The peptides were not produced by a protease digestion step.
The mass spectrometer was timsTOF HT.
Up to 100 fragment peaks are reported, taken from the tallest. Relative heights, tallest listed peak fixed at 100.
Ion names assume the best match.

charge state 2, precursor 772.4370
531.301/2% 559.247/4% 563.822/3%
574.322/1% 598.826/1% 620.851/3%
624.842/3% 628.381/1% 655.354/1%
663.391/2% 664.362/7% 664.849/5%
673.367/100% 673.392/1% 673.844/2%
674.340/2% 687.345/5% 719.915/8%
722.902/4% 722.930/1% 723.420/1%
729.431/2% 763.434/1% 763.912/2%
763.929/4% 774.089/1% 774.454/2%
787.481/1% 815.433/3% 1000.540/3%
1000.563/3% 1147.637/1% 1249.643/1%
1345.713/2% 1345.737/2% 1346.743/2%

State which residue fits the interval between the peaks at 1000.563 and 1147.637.
Here the gap is 147.074, a match for phenylalanine (F) with its residue mass of 147.068.

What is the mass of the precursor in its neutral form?
Mass (neutral) 1542.859 Da, computed as (m/z − 1.00728) × 2.

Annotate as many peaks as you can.
559.25 y6, 687.35 y7 +K, 815.43 y8 +K, 1000.56 y10 +GK, 1147.64 y11 +F, 574.32 y11++, 624.84 y12++ +T, 1345.71 y13 +P, 673.37 y13++, 722.90 y14++ +V, 729.43 b7, 719.92 b14++, 664.36 y13-H2O++, 664.85 y13-NH3++, 763.43 p-H2O++, 763.91 p-NH3++

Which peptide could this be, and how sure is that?
VVPTFGKKKGPNANS (confidence 99%)

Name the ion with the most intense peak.
That's y13++ at m/z 673.367, in other words the last 13 residues (PTFGKKKGPNANS), charge 2+.

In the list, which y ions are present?
y6, y7, y8, y10, y11, y12, y13 and y14.

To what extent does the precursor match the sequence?
From the calculated m/z, 772.4332, an error of +4.9 ppm follows.

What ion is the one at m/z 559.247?
The ion observed at m/z 559.247 is y6. It represents the last 6 residues (GPNANS), charge 1+.